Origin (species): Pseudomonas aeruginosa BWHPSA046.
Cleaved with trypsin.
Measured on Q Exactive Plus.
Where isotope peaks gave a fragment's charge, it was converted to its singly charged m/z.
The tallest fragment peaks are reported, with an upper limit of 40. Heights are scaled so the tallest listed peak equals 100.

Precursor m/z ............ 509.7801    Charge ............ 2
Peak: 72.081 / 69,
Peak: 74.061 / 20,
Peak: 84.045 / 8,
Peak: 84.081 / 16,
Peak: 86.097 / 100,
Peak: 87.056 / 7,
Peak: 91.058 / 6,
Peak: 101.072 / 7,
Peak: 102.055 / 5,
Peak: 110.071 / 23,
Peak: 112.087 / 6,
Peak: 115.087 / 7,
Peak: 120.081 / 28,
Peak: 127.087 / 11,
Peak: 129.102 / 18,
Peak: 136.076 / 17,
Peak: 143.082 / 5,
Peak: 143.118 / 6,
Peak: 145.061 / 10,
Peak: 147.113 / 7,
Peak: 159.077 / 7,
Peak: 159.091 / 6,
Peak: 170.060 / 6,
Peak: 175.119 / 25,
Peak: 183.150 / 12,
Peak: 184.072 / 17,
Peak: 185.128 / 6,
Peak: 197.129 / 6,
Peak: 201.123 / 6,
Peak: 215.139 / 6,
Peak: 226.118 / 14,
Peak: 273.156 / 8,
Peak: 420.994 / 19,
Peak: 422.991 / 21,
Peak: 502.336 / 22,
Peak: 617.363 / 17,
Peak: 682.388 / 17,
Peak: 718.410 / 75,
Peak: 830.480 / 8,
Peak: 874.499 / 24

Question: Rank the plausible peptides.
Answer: {"[Carbamyl]-TGVTDTILR": "90%"}

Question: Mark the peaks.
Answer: 72.081 is Imm-V | 74.061 is Imm-T | 86.097 is Imm-L/I | 112.087 is Imm-R-NH3 | 145.061 is b1 | 175.119 is y1 | 184.072 is b2-H2O | 197.129 is TI-H2O internal | 201.123 is VT internal | 215.139 is TI internal | 273.156 is a3 | 502.336 is y4 | 617.363 is y5 | 718.410 is y6 | 874.499 is y8

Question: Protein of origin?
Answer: 2-oxoglutarate carboxylase large subunit (cfiA, A0A072ZGL4), residues 10 to 18; it is shared, with other genes numbering 3.

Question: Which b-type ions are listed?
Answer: b1.

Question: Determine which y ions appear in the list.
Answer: y1, y4, y5, y6 and y8.